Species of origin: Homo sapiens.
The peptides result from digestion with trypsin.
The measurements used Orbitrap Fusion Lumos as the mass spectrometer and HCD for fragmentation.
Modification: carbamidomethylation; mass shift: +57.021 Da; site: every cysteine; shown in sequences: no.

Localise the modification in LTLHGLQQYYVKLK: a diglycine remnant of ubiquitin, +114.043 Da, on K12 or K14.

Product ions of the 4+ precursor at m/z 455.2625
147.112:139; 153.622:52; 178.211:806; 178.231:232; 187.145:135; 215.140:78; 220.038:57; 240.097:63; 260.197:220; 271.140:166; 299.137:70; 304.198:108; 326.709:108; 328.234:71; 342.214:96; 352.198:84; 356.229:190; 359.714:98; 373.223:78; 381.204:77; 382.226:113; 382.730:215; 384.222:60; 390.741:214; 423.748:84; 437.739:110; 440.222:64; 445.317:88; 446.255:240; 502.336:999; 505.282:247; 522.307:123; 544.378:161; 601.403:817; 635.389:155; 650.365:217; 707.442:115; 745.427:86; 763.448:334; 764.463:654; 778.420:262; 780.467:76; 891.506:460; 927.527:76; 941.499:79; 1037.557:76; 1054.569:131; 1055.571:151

y1 at 147.112 and y2 at 260.197 can be matched with the modification on K12, but not with it on K14. K12 carries the modification: LTLHGLQQYYVK[+114.0429]LK.

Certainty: 0.99
Peak annotations:
| m/z | ion |
|---|---|
| 147.112 | y1 |
| 187.145 | a2 |
| 215.140 | b2 |
| 260.197 | y2 |
| 328.234 | internal K[+114.0429]L-CO |
| 342.214 | internal VK[+114.0429] |
| 352.198 | internal TLH |
| 356.229 | internal K[+114.0429]L |
| 373.223 | b7-H2O(2+) |
| 382.226 | b7(2+) |
| 382.730 | y5(2+) |
| 437.739 | b8-NH3(2+) |
| 446.255 | b8(2+) |
| 502.336 | y3 |
| 522.307 | b5 |
| 601.403 | y4 |
| 635.389 | b6 |
| 745.427 | b7-H2O |
| 763.448 | b7 |
| 764.463 | y5 |
| 891.506 | b8 |
| 927.527 | y6 |
| 1037.557 | b9-NH3 |
| 1054.569 | b9 |
| 1055.571 | y7 |